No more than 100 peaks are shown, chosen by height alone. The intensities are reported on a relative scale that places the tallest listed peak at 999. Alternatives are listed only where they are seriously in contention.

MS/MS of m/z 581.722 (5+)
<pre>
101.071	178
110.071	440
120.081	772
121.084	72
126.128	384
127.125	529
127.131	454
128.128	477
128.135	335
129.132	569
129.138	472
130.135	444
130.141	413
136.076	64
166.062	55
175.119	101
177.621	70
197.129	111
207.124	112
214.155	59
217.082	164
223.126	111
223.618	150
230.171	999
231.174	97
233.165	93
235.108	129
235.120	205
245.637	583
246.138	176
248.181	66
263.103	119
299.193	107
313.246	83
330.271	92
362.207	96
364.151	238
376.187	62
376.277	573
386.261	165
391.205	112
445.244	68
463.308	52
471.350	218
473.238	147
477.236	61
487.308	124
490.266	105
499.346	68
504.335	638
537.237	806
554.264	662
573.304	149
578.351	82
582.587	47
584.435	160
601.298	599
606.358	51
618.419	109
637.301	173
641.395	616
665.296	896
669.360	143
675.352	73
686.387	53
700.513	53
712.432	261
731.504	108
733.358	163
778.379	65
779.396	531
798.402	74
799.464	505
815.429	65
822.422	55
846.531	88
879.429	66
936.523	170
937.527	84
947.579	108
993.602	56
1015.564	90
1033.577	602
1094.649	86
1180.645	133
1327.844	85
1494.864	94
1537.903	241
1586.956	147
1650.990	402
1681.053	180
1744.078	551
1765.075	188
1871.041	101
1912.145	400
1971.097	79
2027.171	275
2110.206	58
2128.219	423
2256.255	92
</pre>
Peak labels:
y1 +K(+229.16)	376.277
y2 +Q	504.335
y3 +H	641.395
y4 +A	712.432
y5 +S	799.464
y6 +H	936.523
y7 +P	1033.577
y8 +F	1180.645
y9 +K(+229.16)	1537.903
y10 +L	1650.990
b2 +(+229.16)-C(+57.02)M(+15.99)	537.237
b3 +Q	665.296
b4 +L	778.379
b5 +T	879.429
y2-NH3	487.308
y7-H2O	1015.564
y14-NH3	2110.206
b2-CH4SO	473.238
b3-CH4SO	601.298
b5-CH4SO	815.429
a1	362.207
a3	637.301
int(PH-CO)	207.124
int(TD)	217.082
int(DF-CO)	235.108
int(PH)	235.120
int(DF)	263.103
int(TDF)	364.151
int(DFI)	376.187
int(LK(+229.16))	471.350
int(LTDF)	477.236
int(ILK(+229.16))	584.435
int(LK(+229.16)F)	618.419
int(FILK(+229.16))	731.504
immonium Q	101.071
immonium H	110.071
immonium F	120.081
whole tag	230.171
tag reporter	126.128
tag reporter	127.125
tag reporter	127.131
tag reporter	128.128
tag reporter	128.135
tag reporter	129.132
tag reporter	129.138
tag reporter	130.135
tag reporter	130.141
immonium F isotope	121.084
whole tag isotope	231.174
y6 isotope	937.527
Likeliest peptide: (+229.16)-C(+57.02)M(+15.99)QLTDFILK(+229.16)FPHSAHQK(+229.16), 0.99
PTMs: a TMT 6/10/11-plex tag on the N-terminus, carbamidomethylation on C1, oxidation on M2, a TMT 6/10/11-plex tag on K10 and a TMT 6/10/11-plex tag on K18; Chemical formula: C123[13C]12H213N30[15N]3O33S2; Monoisotopic mass: 2903.5759 Da; Share of listed intensity explained: 67%; Protein: Large ribosomal subunit protein eL14 (RPL14, P50914); Species: Homo sapiens; Order not fixed by the main ion series: C1-M2, D6-I8

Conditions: Sampled organism(s): Homo sapiens. Sample details: strain: iPSC line with NKX2-1 GFP and SFTPC tdTomato reporters; material: iPSC-derived alveolar epithelial type 2 cells; genotype: doxycycline-inducible KRAS G12D in AAVS1; extract: whole proteome; tmt mix: doxycycline vs vehicle. Digest: trypsin. Note that the instrument was Q Exactive HF-X. Fragments with a clear isotope pattern were recalculated as singly charged ions.